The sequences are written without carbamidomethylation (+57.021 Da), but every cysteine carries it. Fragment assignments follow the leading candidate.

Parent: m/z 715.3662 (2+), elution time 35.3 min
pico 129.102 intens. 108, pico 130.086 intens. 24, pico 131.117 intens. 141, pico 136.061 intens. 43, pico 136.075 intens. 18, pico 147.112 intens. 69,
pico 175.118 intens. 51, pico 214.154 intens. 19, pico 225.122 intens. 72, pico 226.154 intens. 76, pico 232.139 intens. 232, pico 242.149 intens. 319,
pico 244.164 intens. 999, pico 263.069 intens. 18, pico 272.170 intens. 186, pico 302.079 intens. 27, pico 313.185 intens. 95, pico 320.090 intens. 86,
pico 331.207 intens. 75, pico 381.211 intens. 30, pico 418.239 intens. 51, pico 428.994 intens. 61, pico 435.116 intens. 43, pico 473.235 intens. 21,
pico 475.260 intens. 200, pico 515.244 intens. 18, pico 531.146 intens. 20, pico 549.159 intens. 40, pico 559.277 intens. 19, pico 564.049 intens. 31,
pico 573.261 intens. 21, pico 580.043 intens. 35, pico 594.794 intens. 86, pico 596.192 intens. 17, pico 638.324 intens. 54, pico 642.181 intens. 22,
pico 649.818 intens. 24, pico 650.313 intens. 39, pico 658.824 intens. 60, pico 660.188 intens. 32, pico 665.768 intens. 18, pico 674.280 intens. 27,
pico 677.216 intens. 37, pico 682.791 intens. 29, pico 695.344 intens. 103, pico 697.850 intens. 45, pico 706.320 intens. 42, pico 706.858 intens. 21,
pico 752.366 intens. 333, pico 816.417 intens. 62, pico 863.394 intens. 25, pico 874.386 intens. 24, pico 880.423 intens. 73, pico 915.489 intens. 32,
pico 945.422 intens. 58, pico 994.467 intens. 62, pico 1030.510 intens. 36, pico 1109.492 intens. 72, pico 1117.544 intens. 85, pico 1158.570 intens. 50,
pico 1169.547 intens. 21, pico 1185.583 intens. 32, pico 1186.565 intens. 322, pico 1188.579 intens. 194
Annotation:
mz,ion
147.112,y1 +K
244.164,y2 +P
473.235,y4 +ND
816.417,y7 +TNK
915.489,y8 +V
1030.510,y9 +N[+0.9840]
1117.544,y10 +S
559.277,y10++
1188.579,y11 +A
594.794,y11++
658.824,y12++ +Q
242.149,b2 +LQ
313.185,b3 +A
515.244,b5 +SN[+0.9840]
1186.565,b11
129.102,y1-H2O
130.086,y1-NH3
226.154,y2-H2O
649.818,y12-H2O++
650.313,y12-NH3++
225.122,b2-NH3
1169.547,b11-NH3
214.154,a2
1158.570,a11
706.858,prec-NH3++
Matches:
* LQASN[+0.9840]VTNKNDPK (confidence 0.99)
Modified residues: deamidation on N5; Organism: Homo sapiens; Observed mass: 1428.718 Da; Order not shown by the fragments: T7-K9, N10-D11

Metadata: The sample originates from Homo sapiens. Sample details: strain: K562; material: nuclei; treatment: UV crosslinking; dose: 0.4 J/cm2 UVC; extract: serial poly(A) RNA interactome capture; method: nanoLC-MS/MS Q Exactive Plus, data-dependent; fraction: strong anion exchange pH 11. The enzyme used for digestion was trypsin. Fragmentation technique: HCD.